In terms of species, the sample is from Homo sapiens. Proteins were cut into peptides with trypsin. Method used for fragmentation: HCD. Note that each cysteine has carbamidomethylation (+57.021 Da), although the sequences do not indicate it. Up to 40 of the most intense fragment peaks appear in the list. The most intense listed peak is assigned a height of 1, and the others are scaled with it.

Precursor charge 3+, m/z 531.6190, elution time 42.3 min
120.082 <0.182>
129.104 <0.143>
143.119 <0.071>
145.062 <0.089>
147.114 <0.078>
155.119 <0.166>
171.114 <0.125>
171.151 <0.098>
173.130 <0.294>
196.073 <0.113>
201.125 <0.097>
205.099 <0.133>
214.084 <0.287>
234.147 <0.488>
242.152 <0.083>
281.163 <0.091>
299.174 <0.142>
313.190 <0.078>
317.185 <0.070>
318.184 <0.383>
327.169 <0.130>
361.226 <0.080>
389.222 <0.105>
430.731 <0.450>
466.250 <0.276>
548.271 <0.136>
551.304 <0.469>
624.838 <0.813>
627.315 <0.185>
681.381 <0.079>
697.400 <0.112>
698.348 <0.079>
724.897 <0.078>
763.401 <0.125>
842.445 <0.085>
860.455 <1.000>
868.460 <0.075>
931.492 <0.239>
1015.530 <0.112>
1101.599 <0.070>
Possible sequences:
* GSSIFGLAPSKAQDSK | 99%
Modifications: none
Theoretical neutral mass: 1591.8206 Da
Precursor mass error: +9.1 ppm
Share of listed intensity explained: 86%
Backbone bonds with an ion: 10 of 15
Neutral mass: 1591.835 Da
Residues the ladder does not order: G1-S2, G6-L7, S10-K11, A12-D14
Peak identities:
- 860.455: y8
- 624.838: y12²⁺
- 234.147: y2
- 551.304: y11²⁺
- 430.731: y8²⁺
- 318.184: int. IFG
- 173.130: int. SI-CO
- 214.084: b3-H2O
- 466.250: y9²⁺
- 931.492: y9
- 627.315: int. PSKAQD
- 120.082: immonium F
- 129.104: y1-H2O
- 548.271: y5
- 205.099: int. FG
- 327.169: b4-H2O
- 171.114: int. GL
- 763.401: y7
- 389.222: int. FGLA
- 201.125: int. SI
- 145.062: b2
- 842.445: y8-H2O
- 242.152: int. GLA
- 681.381: y13²⁺
- 724.897: y14²⁺
- 147.114: y1
- 313.190: int. PSK
- 143.119: int. GL-CO
- 1101.599: y11